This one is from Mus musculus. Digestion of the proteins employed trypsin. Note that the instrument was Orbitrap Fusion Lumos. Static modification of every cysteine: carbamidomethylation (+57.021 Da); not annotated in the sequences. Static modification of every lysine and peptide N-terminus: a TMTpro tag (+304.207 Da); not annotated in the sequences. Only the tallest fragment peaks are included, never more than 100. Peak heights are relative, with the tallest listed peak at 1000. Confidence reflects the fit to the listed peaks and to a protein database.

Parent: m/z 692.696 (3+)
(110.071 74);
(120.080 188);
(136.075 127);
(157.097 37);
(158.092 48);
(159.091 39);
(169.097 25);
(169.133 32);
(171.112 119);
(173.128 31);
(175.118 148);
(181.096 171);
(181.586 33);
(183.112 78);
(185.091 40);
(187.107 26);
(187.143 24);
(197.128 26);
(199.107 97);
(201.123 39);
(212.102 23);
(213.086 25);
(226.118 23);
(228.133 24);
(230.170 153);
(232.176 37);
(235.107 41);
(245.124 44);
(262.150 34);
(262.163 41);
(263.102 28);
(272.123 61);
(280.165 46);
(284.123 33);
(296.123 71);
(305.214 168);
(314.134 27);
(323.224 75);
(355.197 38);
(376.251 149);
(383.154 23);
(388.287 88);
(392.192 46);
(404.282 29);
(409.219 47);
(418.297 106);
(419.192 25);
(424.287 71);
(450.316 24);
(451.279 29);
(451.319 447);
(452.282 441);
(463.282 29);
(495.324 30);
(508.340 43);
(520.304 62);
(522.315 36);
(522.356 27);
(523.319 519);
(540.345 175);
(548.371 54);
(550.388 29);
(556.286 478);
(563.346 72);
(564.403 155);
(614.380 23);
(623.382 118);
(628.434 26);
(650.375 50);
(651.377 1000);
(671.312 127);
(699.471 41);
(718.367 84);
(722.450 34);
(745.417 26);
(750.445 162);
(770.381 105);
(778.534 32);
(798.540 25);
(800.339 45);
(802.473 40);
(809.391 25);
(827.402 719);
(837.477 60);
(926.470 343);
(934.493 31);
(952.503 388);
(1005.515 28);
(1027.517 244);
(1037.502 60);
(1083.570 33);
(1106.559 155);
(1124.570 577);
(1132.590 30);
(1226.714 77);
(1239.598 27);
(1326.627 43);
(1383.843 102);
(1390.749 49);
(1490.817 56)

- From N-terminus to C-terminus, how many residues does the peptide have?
  16 amino acid residues.

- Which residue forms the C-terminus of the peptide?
  The residue is arginine (R).

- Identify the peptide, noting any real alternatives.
  FAQVSDPTVGVDFFSR
Estimated probability: 0.99

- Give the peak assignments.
  120.080 -> F immonium, 157.097 -> internal-VG, 158.092 -> y1-NH3+, 169.097 -> internal-VS-H2O, 171.112 -> internal-PT-CO, 173.128 -> internal-TV-CO, 175.118 -> y1+, 181.096 -> internal-PT-H2O, 183.112 -> internal-TV-H2O, 185.091 -> internal-DP-CO, 187.107 -> internal-VS, 199.107 -> internal-PT, 201.123 -> internal-TV, 213.086 -> internal-DP, 228.133 -> internal-QV, 235.107 -> internal-FS, 245.124 -> y2-NH3+, 262.150 -> y2+, 263.102 -> internal-DF, 272.123 -> internal-GVD, 296.123 -> internal-DPT-H2O, 305.214 -> whole tag, 314.134 -> internal-DPT, 355.197 -> internal-PTVG, 392.192 -> y3-NH3+, 409.219 -> y3+, 419.192 -> internal-GVDF, 424.287 -> a1+, 452.282 -> b1+, 495.324 -> a2+, 523.319 -> b2+, 556.286 -> y4+, 623.382 -> a3+, 651.377 -> b3+, 671.312 -> y5+, 722.450 -> a4+, 750.445 -> b4+, 770.381 -> y6+, 809.391 -> y7-H2O+, 827.402 -> y7+, 837.477 -> b5+, 926.470 -> y8+, 934.493 -> b6-H2O+, 952.503 -> b6+, 1027.517 -> y9+, 1106.559 -> y10-H2O+, 1124.570 -> y10+, 1132.590 -> b8-H2O+, 1239.598 -> y11+, 1326.627 -> y12+

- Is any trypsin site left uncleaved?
  None present.